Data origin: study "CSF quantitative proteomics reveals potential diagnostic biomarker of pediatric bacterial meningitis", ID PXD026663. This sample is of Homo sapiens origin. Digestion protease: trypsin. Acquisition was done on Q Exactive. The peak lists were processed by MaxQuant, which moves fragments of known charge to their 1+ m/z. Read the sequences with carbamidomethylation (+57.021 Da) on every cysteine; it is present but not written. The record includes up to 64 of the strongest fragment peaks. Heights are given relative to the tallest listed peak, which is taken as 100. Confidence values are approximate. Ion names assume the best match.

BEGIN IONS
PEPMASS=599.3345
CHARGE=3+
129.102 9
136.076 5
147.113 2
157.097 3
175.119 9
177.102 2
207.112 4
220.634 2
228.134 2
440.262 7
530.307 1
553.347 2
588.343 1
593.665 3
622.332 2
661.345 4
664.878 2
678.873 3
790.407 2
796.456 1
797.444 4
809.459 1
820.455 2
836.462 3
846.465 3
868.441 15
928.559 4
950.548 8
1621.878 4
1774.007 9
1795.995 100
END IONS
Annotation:
175.119	y1+ +R
440.262	y4+ +PPA
220.634	y4++
553.347	y5+ +L
928.559	y8+ +VYL
820.455	y14++
157.097	b2+ +GV
228.134	b3+ +A
868.441	b8+
622.332	b11++ +VYL
678.873	b12++ +L
1621.878	b15+ +PPA
129.102	a2+
593.665	p-NH3+++
1795.995	p+
136.076	immonium Y
Assignment: GVALHRPDVYLLPPAR plus a sodium ion in place of a proton (+21.982 Da), site not determined
P(correct): 0.40
Lower-ranked matches: none close
Neutral mass: 1794.982 Da